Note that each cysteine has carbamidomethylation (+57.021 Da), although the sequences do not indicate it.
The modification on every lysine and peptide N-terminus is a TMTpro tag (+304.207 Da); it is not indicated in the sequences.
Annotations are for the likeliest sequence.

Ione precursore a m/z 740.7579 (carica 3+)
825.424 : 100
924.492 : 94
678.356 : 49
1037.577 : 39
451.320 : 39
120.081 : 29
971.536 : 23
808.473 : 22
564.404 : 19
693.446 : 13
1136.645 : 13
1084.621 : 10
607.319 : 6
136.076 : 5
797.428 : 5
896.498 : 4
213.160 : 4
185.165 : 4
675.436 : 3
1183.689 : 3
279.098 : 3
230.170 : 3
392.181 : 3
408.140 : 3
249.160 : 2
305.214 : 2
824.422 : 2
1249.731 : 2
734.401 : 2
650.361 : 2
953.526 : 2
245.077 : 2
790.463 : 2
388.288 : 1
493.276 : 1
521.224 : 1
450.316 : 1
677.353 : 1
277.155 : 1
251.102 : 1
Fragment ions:
* 451.320 = y1
* 564.404 = y2
* 693.446 = y3
* 808.473 = y4
* 971.536 = y5
* 1084.621 = y6
* 1183.689 = y7
* 493.276 = b2
* 607.319 = b4
* 678.356 = b5
* 825.424 = b6
* 924.492 = b7
* 1037.577 = b8
* 1136.645 = b9
* 1249.731 = b10
* 675.436 = y3-H2O
* 790.463 = y4-H2O
* 953.526 = y5-H2O
* 650.361 = a5
* 797.428 = a6
* 896.498 = a7
* 185.165 = VL-CO internal
* 213.160 = VL internal
* 245.077 = DE internal
* 249.160 = LY-CO internal
* 251.102 = YD-CO internal
* 277.155 = LY internal
* 279.098 = YD internal
* 392.181 = LYD internal
* 408.140 = YDE internal
* 521.224 = LYDE internal
* 120.081 = immonium F
* 136.076 = immonium Y
* 305.214 = cleaved tag
Best hit: GMGGAFVLVLYDEIK
Chance of being right: 0.99
Modified residues: only the fixed ones; Molecular formula: C91[13C]14H168N18[15N]4O27S; Calculated mass: 2219.2521 Da; Precursor mass error: -0.1 ppm; Matched intensity: 98%; Bonds covered: 12 of 14; Residues the ladder does not order: G1-M2

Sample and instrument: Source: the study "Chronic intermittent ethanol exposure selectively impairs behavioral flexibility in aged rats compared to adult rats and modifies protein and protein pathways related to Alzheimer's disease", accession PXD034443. The sample was taken from Rattus norvegicus. Sample conditions: material: hippocampus; time: young adult (8 weeks old at start); tmt mix: ethanol gavage and water gavage rats; fraction: 14. Proteins were digested with trypsin. The peptides were measured on Q Exactive HF.